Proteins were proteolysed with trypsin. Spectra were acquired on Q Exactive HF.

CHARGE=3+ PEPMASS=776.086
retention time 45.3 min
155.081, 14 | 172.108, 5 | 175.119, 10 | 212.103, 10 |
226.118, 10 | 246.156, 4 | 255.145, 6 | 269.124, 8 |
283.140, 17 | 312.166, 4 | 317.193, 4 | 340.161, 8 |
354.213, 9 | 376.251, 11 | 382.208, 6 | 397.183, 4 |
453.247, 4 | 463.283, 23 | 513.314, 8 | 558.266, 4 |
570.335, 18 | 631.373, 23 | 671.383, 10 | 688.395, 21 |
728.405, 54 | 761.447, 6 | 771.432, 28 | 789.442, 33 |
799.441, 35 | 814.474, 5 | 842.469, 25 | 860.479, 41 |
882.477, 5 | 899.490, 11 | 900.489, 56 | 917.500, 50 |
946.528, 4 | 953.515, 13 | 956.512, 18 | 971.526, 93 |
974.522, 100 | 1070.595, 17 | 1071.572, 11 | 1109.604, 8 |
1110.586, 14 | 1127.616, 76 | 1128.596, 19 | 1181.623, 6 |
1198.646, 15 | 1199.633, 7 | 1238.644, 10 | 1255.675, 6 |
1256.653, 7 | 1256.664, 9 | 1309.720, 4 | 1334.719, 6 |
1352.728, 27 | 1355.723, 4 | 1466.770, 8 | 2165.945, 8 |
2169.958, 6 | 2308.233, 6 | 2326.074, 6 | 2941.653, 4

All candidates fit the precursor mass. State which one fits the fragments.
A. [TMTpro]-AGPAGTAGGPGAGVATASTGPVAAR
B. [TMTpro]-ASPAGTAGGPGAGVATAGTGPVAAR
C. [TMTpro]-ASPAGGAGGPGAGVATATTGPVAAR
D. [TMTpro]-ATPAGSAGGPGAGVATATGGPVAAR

Final answer: B, [TMTpro]-ASPAGTAGGPGAGVATAGTGPVAAR.

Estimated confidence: near certain
Ions assigned: 155.08 = int. GP, 175.12 = y(1), 212.10 = int. GGP, 226.12 = int. PAG, 246.16 = y(2), 269.12 = int. GGPG, 283.14 = int. AGGP, 317.19 = y(3), 376.25 = b(1), 382.21 = int. PGAGV, 453.25 = int. PGAGVA, 463.28 = b(2), 513.31 = y(5), 570.34 = y(6), 631.37 = b(4), 671.38 = y(7), 688.40 = b(5), 728.41 = y(8), 761.45 = a(6), 771.43 = b(6)-H2O, 789.44 = b(6), 799.44 = y(9), 842.47 = b(7)-H2O, 860.48 = b(7), 882.48 = y(10)-H2O, 899.49 = b(8)-H2O, 900.49 = y(10), 917.50 = b(8), 946.53 = a(9), 953.52 = y(11)-H2O, 956.51 = b(9)-H2O, 971.53 = y(11), 974.52 = b(9), 1070.60 = y(12), 1071.57 = b(10), 1109.60 = y(13)-H2O, 1110.59 = b(11)-H2O, 1127.62 = y(13), 1128.60 = b(11), 1181.62 = b(12)-H2O, 1198.65 = y(14), 1199.63 = b(12), 1238.64 = b(13)-H2O, 1255.68 = y(15), 1256.65 = b(13), 1334.72 = y(16)-H2O, 1352.73 = y(16), 1355.72 = b(14), 1466.77 = y(18)